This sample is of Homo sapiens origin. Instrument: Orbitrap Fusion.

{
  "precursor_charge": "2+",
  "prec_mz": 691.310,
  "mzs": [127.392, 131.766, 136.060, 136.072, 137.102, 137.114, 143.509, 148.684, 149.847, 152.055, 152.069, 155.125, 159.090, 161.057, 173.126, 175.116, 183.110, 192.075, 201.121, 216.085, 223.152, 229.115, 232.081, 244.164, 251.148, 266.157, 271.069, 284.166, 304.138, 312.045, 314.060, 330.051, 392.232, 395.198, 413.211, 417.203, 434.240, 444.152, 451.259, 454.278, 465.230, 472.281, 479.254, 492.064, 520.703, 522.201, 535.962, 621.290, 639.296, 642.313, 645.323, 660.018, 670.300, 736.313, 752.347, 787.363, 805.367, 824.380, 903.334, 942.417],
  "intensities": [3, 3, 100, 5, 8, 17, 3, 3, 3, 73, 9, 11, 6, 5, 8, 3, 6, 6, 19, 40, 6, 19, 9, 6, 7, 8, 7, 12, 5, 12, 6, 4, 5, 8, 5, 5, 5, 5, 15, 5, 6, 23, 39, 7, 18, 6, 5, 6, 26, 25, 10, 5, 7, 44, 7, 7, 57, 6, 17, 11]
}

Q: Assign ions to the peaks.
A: y1 155.125, y2 284.166, y3 413.211, y5 639.296, y7 903.334, y8 2+ 520.703, b2 229.115, b4 479.254, y1-H2O 137.114, y2-H2O 266.157, y3-H2O 395.198, y5-H2O 621.290, y7-H3PO4 805.367, y8-H3PO4 942.417, b6-H3PO4 645.323, a2 201.121, a4 451.259, precursor-H3PO4 2+ 642.313

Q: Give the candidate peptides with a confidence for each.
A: DLLHPS[Phospho]PEEEK[Label:13C(6)15N(2)] (0.99)